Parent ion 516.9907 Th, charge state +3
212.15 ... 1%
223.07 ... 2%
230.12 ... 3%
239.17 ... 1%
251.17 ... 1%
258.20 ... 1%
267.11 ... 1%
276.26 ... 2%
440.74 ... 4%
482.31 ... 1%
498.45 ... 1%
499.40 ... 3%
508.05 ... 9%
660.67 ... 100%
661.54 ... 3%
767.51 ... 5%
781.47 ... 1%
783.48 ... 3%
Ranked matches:
1) TKPIVAIVGRPNVGK, probability 60%
Observed mass: 1547.950 Da
What each peak is:
- y8^3+, 276.26
- y13^2+, 660.67
- b2, 230.12

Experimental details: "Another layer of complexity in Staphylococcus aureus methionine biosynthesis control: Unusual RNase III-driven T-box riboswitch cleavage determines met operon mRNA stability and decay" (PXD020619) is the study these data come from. The sample analysed here came from Staphylococcus aureus subsp. aureus str. Newman. Experimental condition: strain: Newman; material: cells; medium: chemically defined medium without methionine; treatment: methionine addition after methionine deprivation; dose: 10 mM methionine. enzyme=trypsin. Expect fragment mass errors of up to 0.5 m/z.